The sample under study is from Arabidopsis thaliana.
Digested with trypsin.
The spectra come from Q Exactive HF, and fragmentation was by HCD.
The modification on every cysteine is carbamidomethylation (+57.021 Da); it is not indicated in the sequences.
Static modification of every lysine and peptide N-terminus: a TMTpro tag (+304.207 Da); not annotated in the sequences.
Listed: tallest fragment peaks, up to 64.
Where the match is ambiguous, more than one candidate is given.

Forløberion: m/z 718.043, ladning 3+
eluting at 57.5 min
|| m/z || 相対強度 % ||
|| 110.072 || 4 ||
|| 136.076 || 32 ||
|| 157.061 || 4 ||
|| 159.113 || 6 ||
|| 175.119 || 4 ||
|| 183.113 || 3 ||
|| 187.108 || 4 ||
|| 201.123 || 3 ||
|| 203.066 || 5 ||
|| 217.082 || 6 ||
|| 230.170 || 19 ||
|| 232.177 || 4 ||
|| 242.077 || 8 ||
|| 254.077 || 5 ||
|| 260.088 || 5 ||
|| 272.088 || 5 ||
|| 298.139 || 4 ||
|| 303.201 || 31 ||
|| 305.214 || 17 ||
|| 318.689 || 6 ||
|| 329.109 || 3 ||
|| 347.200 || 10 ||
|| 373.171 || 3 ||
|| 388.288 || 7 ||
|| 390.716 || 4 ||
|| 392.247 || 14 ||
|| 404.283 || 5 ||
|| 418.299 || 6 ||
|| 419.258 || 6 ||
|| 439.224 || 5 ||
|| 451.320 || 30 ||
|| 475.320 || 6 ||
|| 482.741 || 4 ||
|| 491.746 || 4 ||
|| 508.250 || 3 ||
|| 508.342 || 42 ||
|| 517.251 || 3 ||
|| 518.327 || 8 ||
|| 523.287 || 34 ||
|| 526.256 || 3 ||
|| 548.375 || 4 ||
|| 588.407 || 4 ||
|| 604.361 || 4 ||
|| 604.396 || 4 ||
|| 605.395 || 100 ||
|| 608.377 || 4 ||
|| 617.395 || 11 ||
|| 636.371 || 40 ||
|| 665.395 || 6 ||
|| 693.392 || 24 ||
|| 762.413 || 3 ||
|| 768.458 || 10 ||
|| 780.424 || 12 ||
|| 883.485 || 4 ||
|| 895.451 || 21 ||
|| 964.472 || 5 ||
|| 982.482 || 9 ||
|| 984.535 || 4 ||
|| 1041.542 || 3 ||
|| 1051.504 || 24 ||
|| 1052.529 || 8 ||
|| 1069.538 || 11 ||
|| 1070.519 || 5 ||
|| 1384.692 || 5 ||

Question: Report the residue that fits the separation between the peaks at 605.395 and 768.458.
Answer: Difference 163.063, in line with tyrosine (Y) (residue mass 163.063).

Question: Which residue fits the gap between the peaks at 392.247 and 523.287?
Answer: Difference 131.040, in line with methionine (M) (residue mass 131.040).

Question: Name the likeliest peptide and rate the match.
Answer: SMLGSDSSVTDYPGK
How sure: confident, 99%

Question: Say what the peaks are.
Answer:
451.320	y1+
508.342	y2+
605.395	y3+
303.201	y3++
768.458	y4+
883.485	y5+
984.535	y6+
392.247	b1+
523.287	b2+
636.371	b3+
693.392	b4+
780.424	b5+
895.451	b6+
982.482	b7+
762.413	b5-H2O+
964.472	b7-H2O+
1051.504	b8-H2O+
608.377	a3+
665.395	a4+
159.113	SV-CO internal
183.113	VT-H2O internal
187.108	SV internal
201.123	VT internal
203.066	SD internal
217.082	TD internal
242.077	GSD-H2O internal
260.088	GSD internal
373.171	LGSD internal
136.076	imm(Y)
305.214	intact tag

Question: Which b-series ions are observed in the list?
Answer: b1, b2, b3, b4, b5, b6 and b7.

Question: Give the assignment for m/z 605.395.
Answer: The peak at m/z 605.395 belongs to y3+, i.e. the last 3 residues (PGK), charge 1+.

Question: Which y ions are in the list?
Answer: y1, y2, y3, y4, y5 and y6.

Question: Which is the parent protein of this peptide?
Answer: Phosphoglycerate mutase-like protein 1 (At5g64460, Q9FGF0), residues 247 to 261.